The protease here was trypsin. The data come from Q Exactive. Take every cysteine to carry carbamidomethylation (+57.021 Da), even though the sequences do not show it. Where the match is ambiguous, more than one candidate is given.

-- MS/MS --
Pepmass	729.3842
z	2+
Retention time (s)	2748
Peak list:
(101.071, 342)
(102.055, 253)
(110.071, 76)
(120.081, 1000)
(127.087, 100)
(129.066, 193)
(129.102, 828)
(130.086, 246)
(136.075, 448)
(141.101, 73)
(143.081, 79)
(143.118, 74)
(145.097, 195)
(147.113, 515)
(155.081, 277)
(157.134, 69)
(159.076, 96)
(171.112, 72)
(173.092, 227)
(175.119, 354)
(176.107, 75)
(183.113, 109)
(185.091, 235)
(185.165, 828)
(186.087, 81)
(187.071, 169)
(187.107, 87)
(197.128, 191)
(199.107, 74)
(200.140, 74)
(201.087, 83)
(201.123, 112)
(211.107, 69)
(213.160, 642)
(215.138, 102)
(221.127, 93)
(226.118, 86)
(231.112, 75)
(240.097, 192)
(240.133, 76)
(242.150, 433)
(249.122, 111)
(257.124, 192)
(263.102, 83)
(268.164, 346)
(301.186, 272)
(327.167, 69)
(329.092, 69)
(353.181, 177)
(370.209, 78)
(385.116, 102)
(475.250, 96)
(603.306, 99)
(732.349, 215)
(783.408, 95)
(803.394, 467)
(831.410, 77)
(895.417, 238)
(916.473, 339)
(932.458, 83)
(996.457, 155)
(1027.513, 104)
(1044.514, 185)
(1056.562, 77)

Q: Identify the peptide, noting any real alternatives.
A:
  ATIQQIAEQGEAAK (99%)

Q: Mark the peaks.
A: 101.07: imm. Q, 102.06: imm. E, 129.10: y1-H2O, 130.09: y1-NH3, 145.10: a2, 147.11: y1, 155.08: b2-H2O, 173.09: b2, 200.14: y2-H2O, 201.12: y2-NH3, 268.16: b3-H2O, 370.21: internal IQQ, 475.25: y5, 603.31: y6, 732.35: y7, 803.39: y8, 916.47: y9, 1027.51: y10-NH3

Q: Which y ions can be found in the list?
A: y1, y5, y6, y7, y8 and y9.

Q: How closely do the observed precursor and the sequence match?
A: The error is +1.1 ppm relative to the theoretical m/z of 729.3834.

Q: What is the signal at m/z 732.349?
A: It is y7 at m/z 732.349: the last 7 residues (EQGEAAK), charge 1+.

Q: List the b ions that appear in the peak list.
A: b2.